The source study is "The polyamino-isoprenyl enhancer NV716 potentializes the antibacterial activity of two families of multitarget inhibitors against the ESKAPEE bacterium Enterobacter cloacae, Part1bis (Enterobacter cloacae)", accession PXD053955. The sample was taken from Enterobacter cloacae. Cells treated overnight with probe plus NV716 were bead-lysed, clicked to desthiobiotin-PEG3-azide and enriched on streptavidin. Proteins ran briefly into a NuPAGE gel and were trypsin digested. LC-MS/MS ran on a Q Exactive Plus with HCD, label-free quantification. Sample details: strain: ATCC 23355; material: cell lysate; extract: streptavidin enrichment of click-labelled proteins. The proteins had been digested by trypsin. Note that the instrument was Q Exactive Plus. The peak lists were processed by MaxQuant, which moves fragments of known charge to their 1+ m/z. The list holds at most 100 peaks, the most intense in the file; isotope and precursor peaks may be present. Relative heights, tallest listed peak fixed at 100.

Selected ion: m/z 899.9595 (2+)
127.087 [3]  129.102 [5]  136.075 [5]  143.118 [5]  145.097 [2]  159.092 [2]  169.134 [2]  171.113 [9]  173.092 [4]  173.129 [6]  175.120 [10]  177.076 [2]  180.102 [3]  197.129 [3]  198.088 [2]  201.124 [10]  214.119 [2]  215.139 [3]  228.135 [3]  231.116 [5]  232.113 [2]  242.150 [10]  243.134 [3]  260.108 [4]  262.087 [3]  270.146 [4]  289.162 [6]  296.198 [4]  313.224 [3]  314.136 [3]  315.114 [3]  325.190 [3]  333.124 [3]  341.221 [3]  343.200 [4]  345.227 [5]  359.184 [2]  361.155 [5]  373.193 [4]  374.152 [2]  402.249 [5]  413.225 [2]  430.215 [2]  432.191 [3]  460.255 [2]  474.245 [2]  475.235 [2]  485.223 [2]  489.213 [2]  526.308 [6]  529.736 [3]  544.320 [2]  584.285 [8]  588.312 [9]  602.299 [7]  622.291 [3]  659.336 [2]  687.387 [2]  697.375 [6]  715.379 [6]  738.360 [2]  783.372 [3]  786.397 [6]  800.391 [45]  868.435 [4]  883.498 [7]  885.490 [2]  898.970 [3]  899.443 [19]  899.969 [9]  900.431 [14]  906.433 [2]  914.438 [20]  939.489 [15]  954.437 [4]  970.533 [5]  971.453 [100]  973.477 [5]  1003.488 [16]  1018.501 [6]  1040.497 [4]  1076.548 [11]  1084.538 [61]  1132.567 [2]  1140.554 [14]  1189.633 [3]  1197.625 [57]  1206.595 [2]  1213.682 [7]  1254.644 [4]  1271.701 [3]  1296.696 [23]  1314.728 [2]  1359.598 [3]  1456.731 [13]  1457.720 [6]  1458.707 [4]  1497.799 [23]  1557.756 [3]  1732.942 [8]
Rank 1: GIATC(cam)VLLGNPDE(cam)INR
Confidence: very likely
Other contenders: none found
Bonds covered: 13 of 15
Precursor neutral mass: 1797.904 Da
Explained peaks:
| m/z | ion |
|---|---|
| 143.118 | a2 |
| 145.097 | internal AT-CO |
| 171.113 | b2 |
| 173.092 | internal AT |
| 175.120 | y1 |
| 228.135 | internal IN |
| 232.113 | internal C(cam)V-CO |
| 242.150 | b3 |
| 260.108 | internal C(cam)V |
| 262.087 | internal TC(cam) |
| 289.162 | y2 |
| 315.114 | internal ATC(cam)-H2O |
| 325.190 | b4-H2O |
| 333.124 | internal ATC(cam) |
| 343.200 | b4 |
| 361.155 | internal TC(cam)V |
| 373.193 | internal C(cam)VL |
| 402.249 | y3 |
| 432.191 | internal ATC(cam)V |
| 474.245 | internal TC(cam)VL |
| 485.223 | b5-H2O |
| 584.285 | b6-H2O |
| 588.312 | y4 |
| 602.299 | b6 |
| 687.387 | a7 |
| 697.375 | b7-H2O |
| 715.379 | b7 |
| 783.372 | y6-NH3 |
| 800.391 | y6 |
| 885.490 | b9 |
| 899.969 | precursor++ |
| 914.438 | y7 |
| 954.437 | y8-NH3 |
| 971.453 | y8 |
| 1084.538 | y9 |
| 1197.625 | y10 |
| 1296.696 | y11 |
| 1456.731 | y12 |
| 1457.720 | y12 isotope |
| 1458.707 | y12 2nd isotope |
| 1557.756 | y13 |